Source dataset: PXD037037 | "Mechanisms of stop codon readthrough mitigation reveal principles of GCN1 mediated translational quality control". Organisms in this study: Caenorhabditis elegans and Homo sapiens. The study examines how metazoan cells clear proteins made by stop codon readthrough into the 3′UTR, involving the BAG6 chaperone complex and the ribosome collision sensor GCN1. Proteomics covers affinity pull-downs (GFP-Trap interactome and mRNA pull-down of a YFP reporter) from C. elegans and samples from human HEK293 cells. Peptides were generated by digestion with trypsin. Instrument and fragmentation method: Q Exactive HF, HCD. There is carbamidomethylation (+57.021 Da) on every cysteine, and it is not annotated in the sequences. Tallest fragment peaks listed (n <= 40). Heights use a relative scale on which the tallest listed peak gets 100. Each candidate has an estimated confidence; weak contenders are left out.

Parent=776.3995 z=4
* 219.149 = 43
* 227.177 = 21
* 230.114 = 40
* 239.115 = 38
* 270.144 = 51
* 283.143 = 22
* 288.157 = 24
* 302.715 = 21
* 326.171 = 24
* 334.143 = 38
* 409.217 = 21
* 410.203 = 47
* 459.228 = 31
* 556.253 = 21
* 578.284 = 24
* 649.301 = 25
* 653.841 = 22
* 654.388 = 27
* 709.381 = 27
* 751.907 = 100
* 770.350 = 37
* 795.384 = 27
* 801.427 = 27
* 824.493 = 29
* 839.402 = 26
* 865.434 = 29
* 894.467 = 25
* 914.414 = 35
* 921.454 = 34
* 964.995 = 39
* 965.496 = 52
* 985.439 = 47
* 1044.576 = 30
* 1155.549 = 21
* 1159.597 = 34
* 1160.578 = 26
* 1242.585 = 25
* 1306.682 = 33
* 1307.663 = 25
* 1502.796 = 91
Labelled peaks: y6 = 654.39 | y8 = 824.49 | y10 = 1044.58 | y11 = 1159.60 | y12 = 1306.68 | y12^2 = 653.84 | y14 = 1502.80 | y14^2 = 751.91 | y15^2 = 801.43 | b2 = 239.12 | b4 = 409.22 | b5 = 556.25 | b7 = 770.35 | b9 = 914.41 | b10 = 985.44 | b13-H2O^2 = 649.30 | TQ internal = 230.11 | TSV-H2O internal = 270.14 | TSV internal = 288.16
Proposed peptide: THGLM[Oxidation]VDSGATQTSVVPVFDGYAVTHAVVK
ID confidence: fairly confident
Next best: none
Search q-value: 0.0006
Protein match: Actin-related protein 4 (swsn-6, Q9N4N4)
Measured neutral mass: 3101.569 Da
Stretches of unproven order: T1-H2, G3-L4, V6-D7, S8-G9, T11-V15, P17-V18, G21-Y22, A23-V24, T25-K30